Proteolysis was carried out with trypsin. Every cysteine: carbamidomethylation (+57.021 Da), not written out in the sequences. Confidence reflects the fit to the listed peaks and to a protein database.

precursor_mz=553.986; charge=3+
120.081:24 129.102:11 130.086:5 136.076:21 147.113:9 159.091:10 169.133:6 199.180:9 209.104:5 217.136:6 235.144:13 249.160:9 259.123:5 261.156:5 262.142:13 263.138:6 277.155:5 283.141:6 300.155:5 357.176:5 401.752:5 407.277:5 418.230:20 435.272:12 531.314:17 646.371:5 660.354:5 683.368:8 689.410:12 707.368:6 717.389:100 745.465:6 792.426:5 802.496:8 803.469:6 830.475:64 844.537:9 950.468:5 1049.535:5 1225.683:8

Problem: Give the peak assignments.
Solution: y1 +K at 147.113, y2 +D at 262.142, y4 +GV at 418.230, y5 +I at 531.314, y6 +E at 660.354, y7 +G at 717.389, y12 at 1225.683, b4 at 435.272, b6 +PN at 646.371, b8 +AL at 830.475, y1-H2O at 129.102, y1-NH3 at 130.086, a2 at 199.180, a4 at 407.277, a8 at 802.496, int AH at 209.104, int PNA at 283.141, int IGE at 300.155, int GEIG at 357.176

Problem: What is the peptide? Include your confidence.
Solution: LLAHPNALIGEIGVDK (prob. 0.99)

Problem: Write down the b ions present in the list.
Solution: b4, b6 and b8.

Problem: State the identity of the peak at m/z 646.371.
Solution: The peak at m/z 646.371 is b6: the first 6 residues (LLAHPN), charge 1+.

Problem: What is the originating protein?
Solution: Cut9 interacting protein Scn1 (SMACR_01680, A0A8S8ZYQ2), residues 167 to 182.